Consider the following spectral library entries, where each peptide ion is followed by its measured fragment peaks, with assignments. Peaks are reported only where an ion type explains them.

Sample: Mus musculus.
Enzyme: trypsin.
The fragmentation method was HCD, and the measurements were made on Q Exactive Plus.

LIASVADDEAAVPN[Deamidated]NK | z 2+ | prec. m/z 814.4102
129.102	14	y1-H2O
147.113	6	y1
199.180	34	a2
227.175	26	b2
240.134	9	int. ASV-H2O
258.145	5	int. ASV
261.155	29	y2
298.210	7	b3
327.130	6	int. PN[Deamidated]N
367.234	10	b4-H2O
376.183	8	y3
455.225	16	y4-H2O
473.235	100	y4
572.304	6	y5
958.456	6	y9
1144.507	10	y11
Estimated confidence: 95%
Alternative assignments: LIASVADDEAAVPNN[Deamidated]K	5%

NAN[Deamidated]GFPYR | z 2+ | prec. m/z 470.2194
70.066	50	imm. P
87.056	35	a1
120.081	99	imm. F
136.076	25	imm. Y
158.092	100	a2
169.060	17	b2-NH3
175.119	50	y1
186.087	43	b2
418.208	29	y3-NH3
435.235	78	y3
582.303	15	y4
639.324	97	y5
754.350	71	y6
825.389	11	y7
Estimated confidence: 99%